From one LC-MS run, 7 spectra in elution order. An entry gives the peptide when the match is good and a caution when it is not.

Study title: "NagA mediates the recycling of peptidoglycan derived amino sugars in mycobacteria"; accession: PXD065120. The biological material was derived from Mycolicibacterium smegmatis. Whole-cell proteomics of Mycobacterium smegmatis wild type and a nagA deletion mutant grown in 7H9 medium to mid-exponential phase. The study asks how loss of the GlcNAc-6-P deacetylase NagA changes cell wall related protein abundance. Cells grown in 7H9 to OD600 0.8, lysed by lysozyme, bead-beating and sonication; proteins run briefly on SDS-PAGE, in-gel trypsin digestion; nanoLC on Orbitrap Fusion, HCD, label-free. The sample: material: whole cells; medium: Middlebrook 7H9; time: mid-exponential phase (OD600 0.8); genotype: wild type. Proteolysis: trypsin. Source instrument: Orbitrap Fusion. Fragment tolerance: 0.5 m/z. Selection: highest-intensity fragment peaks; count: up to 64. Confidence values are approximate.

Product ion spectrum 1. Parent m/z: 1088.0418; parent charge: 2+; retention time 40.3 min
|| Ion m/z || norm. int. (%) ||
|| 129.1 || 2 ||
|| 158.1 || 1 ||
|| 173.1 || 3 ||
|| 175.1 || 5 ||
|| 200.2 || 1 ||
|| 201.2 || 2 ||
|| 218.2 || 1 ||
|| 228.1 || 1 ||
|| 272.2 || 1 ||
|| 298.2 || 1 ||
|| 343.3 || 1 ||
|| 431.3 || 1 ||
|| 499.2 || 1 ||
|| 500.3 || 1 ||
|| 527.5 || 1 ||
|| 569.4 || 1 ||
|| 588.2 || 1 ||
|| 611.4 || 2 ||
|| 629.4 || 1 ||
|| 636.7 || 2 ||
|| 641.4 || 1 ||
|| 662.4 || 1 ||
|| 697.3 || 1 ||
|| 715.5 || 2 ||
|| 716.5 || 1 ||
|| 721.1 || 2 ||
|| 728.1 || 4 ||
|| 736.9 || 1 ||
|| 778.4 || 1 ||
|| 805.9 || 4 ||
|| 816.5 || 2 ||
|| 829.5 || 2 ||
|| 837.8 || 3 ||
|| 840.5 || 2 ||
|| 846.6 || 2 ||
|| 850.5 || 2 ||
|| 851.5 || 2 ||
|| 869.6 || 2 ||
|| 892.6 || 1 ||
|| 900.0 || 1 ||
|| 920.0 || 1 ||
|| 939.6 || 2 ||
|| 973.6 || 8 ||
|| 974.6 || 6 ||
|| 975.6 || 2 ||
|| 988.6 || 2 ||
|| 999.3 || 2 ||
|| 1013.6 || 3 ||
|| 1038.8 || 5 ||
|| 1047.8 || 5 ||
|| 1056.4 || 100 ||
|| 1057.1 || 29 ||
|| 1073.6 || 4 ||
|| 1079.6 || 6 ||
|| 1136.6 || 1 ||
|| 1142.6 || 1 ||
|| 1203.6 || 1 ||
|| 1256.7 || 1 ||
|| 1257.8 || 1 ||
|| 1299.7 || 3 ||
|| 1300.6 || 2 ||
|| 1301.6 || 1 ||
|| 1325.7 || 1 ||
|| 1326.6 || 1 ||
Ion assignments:
y1: 175.1
y8: 1056.4
Peptide matches:
#1 TLQATSAC[+57.0215]AAGSHLVFTHFR | 50%
#2 PHDPTHPAPEPVRPM[+15.9949]PPMR | 5%
The fragments do not clearly separate these candidates.

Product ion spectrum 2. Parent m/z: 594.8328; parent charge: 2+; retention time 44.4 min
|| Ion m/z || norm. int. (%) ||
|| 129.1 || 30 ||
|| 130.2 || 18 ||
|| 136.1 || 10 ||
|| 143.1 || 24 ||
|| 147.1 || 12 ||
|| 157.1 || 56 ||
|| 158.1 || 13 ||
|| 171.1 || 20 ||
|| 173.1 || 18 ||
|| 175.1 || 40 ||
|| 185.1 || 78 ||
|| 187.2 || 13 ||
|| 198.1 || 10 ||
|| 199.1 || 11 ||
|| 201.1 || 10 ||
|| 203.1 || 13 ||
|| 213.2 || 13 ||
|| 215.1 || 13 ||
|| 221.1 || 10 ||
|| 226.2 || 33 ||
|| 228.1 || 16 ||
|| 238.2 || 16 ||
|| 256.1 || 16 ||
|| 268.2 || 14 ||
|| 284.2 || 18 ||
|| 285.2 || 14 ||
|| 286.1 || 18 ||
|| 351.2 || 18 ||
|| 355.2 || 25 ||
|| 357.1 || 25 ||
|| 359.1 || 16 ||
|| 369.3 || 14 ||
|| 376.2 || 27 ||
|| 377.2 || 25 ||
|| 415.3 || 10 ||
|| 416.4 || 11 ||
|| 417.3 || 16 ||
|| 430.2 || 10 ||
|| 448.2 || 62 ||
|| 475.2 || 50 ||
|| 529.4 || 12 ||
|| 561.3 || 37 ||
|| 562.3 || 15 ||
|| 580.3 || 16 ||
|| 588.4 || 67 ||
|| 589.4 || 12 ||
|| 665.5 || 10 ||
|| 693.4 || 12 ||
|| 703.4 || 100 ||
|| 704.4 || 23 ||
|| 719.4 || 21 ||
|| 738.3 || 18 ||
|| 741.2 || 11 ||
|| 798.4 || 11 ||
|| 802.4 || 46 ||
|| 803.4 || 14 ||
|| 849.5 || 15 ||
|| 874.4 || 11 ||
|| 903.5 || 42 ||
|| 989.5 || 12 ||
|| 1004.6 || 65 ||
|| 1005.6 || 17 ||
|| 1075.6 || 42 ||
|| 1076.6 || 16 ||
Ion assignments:
y1: 175.1
y4: 376.2
y5: 475.2
y6: 588.4
y7: 703.4
y8: 802.4
y9: 903.5
y10: 1004.6
y11: 1075.6
b2: 185.1
b3: 286.1
y2-NH3: 215.1
b3-H2O: 268.2
b4-H2O: 369.3
a2: 157.1
y6 M+1: 589.4
y7 M+1: 704.4
y8 M+1: 803.4
y10 M+1: 1005.6
y11 M+1: 1076.6
Peptide matches:
#1 IATTVDIVSGGR | 99%
Modifications: none; Explained intensity: 50%; Backbone bonds with an ion: 9 of 11

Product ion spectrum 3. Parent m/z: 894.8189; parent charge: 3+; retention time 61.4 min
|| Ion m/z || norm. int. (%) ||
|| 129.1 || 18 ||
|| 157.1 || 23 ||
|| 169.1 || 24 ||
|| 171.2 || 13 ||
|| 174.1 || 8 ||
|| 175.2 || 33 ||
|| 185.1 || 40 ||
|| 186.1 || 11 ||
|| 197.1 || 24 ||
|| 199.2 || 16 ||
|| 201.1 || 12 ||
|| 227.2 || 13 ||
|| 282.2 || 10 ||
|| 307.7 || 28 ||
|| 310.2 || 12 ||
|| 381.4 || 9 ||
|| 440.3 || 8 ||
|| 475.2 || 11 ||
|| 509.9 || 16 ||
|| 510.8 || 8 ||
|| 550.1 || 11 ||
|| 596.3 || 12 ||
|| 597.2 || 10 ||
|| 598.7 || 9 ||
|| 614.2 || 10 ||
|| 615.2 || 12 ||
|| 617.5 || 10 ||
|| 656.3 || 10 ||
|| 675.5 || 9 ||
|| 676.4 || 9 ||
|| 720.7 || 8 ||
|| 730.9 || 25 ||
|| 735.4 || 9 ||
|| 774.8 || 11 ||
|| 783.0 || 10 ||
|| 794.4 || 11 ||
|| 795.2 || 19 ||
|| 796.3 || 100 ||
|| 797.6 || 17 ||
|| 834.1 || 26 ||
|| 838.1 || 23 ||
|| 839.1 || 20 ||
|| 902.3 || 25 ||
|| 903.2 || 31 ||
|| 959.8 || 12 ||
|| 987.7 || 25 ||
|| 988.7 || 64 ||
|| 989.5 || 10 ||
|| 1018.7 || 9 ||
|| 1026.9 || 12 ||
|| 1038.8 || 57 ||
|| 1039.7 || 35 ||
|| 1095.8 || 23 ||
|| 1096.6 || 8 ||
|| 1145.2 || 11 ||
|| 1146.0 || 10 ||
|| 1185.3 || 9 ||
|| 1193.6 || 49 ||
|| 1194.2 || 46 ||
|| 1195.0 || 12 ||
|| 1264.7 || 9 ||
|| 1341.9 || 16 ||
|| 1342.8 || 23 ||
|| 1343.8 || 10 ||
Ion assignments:
y1: 175.2
y5: 614.2
y5(2+): 307.7
y9: 1018.7
y9(2+): 509.9
y15(2+): 794.4
y16(2+): 838.1
y17(2+): 902.3
y18(2+): 959.8
y20(2+): 1038.8
b2: 185.1
b11: 1095.8
y1-H2O or a2: 157.1
b11 M+1: 1096.6
Peptide matches:
#1 ALLPVLTGDKSPAAQSDTSTDALVRR | 90%
Modifications: none; Explained intensity: 26%; Backbone bonds with an ion: 9 of 25

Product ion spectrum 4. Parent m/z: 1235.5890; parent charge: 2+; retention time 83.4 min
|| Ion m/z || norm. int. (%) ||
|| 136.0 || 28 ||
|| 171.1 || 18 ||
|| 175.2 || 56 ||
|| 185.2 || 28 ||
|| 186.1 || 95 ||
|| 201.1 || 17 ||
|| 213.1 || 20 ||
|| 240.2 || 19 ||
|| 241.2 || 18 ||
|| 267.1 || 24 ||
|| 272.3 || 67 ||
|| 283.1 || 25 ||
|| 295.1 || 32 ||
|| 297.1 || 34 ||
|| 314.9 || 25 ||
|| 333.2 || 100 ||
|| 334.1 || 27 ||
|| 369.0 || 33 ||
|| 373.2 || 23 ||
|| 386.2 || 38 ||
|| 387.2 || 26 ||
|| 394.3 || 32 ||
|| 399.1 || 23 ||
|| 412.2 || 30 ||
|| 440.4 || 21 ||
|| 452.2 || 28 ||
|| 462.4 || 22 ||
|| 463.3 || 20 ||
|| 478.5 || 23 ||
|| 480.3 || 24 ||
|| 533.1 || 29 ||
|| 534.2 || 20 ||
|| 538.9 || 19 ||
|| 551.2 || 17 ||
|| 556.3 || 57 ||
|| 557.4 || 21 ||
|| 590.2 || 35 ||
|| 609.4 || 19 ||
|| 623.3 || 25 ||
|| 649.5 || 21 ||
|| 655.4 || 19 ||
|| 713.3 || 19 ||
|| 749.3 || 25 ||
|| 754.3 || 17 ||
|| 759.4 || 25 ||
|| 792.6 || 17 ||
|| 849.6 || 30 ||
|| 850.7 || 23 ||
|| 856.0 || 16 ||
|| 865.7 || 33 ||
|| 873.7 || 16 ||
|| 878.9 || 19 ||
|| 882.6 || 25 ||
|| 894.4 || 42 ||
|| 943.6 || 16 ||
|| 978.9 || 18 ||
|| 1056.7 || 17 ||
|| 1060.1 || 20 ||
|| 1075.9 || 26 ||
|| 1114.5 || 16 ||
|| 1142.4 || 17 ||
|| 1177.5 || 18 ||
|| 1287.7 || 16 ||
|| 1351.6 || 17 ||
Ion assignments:
y1: 175.2
y2: 272.3
y3: 386.2
y5: 556.3
y6: 655.4
y7: 754.3
y12: 1351.6
b2: 186.1
b3: 333.2
b4: 480.3
a4: 452.2
a5: 551.2
Imm-Y: 136.0
y5 M+1: 557.4
Peptide matches:
#1 GQFFVEPGQETYEGM[+15.9949]VVGINPR | 90%
Modifications: oxidation on M15; Explained intensity: 33%; Backbone bonds with an ion: 10 of 21

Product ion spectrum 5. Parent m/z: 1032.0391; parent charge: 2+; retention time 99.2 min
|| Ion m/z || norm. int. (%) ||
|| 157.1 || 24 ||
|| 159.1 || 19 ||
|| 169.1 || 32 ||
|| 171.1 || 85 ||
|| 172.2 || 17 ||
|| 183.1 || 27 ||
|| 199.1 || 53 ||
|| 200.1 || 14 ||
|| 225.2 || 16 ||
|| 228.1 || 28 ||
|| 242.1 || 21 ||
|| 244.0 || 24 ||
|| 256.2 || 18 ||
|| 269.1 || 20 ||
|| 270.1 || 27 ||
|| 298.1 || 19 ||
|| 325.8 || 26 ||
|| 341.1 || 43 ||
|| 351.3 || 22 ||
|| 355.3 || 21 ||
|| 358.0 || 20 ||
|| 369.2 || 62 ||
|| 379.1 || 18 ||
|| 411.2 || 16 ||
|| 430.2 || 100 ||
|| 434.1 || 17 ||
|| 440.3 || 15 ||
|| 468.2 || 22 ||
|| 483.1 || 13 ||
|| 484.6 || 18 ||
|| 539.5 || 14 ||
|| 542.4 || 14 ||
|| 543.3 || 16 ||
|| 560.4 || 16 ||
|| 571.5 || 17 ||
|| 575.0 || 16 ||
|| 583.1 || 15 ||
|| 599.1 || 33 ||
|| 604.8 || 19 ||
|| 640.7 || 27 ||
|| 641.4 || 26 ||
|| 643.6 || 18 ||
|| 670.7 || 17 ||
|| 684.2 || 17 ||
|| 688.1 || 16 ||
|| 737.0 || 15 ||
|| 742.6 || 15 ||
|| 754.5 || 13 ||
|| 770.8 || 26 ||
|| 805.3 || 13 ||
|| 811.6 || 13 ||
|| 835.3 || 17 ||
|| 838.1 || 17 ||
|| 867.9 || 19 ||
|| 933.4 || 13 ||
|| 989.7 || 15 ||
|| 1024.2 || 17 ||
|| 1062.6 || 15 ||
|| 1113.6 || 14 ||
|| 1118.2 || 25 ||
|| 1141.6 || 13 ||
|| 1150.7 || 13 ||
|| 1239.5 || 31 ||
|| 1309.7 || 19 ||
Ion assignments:
y4: 430.2
y5: 543.3
y13: 1309.7
b2: 199.1
b4: 369.2
b5: 468.2
b8: 754.5
y2-H2O: 244.0
a2: 171.1
a5: 440.3
Imm-W: 159.1
Peptide matches:
#1 VVLGVQSAAGFAEGHPLPAGW | 90%
Modifications: none; Explained intensity: 29%; Backbone bonds with an ion: 6 of 20

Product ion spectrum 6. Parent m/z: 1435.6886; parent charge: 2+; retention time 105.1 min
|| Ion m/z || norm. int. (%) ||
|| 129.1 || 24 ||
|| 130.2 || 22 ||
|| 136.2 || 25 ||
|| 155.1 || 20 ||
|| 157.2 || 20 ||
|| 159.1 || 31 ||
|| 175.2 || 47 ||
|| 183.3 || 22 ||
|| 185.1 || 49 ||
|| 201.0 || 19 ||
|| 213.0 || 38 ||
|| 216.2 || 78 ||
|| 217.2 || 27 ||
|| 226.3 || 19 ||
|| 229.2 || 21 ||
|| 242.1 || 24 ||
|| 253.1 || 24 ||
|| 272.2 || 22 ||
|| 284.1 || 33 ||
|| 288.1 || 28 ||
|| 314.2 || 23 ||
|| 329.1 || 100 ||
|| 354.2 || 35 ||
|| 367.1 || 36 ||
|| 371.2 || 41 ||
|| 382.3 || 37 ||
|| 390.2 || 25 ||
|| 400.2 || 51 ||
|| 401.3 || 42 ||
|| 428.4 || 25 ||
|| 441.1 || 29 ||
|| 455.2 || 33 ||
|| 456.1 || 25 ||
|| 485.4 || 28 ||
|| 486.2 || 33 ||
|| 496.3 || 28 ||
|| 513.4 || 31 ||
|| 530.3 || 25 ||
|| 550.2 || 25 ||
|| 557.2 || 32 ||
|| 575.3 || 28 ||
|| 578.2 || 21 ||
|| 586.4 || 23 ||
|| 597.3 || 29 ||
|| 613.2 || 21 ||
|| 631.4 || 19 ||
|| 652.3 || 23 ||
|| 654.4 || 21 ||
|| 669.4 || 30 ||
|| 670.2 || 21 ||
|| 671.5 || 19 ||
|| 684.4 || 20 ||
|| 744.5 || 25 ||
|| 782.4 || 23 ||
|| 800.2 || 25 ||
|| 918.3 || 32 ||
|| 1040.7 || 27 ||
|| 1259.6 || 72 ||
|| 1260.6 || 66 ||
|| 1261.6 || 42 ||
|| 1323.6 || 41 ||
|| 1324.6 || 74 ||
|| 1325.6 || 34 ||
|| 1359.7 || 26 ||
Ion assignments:
y1: 175.2
y2: 288.1
y4: 550.2
y11: 1323.6
b2: 216.2
b3: 329.1
b4: 400.2
b5: 513.4
y1-H2O: 157.2
b4-H2O: 382.3
b5-NH3: 496.3
b6-NH3: 597.3
b7-H2O: 782.4
a5: 485.4
a6: 586.4
Imm-W: 159.1
Peptide matches:
#1 SQLALTWGTETFIVPQMSNTDDM[+15.9949]IR | 55%
#2 SQLALTWGTETFIVPQM[+15.9949]SNTDDMIR | 30%
The doubt is over which residue is modified.

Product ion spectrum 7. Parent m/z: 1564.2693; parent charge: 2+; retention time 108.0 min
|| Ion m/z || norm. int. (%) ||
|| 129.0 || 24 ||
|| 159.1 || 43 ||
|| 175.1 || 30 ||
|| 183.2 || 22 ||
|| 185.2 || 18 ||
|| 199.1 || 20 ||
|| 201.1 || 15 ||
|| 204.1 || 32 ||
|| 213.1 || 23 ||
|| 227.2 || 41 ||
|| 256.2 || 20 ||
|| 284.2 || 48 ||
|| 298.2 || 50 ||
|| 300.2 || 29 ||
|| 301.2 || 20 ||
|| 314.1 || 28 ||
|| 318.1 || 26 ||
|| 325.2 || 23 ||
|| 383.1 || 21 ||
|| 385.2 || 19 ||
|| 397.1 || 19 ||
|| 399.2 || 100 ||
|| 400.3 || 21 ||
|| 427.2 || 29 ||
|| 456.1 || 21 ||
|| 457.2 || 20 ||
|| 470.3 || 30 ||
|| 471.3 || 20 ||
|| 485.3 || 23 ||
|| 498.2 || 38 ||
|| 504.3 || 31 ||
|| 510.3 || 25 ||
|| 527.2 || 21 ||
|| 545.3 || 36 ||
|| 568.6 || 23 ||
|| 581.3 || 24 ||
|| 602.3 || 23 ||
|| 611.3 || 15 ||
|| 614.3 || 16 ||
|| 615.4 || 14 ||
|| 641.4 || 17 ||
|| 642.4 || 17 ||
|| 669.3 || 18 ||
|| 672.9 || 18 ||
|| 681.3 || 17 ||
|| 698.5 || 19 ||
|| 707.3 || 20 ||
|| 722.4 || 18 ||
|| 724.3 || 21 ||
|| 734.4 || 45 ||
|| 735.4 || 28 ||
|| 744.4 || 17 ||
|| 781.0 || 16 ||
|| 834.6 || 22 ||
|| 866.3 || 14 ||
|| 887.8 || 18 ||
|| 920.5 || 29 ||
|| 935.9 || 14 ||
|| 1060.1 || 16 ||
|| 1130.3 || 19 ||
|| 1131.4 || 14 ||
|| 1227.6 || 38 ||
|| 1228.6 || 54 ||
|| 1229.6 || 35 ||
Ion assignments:
y2: 204.1
y3: 318.1
y4: 504.3
y6: 734.4
y7: 920.5
y10: 1227.6
b2: 227.2
b3: 298.2
b4: 427.2
y1-H2O: 129.0
y3-H2O: 300.2
a2: 199.1
Imm-W: 159.1
Peptide matches:
#1 LIAEPWDVGPGGYQVGNFPPLWTEWNGK | 90%
Modifications: none; Explained intensity: 26%; Backbone bonds with an ion: 9 of 27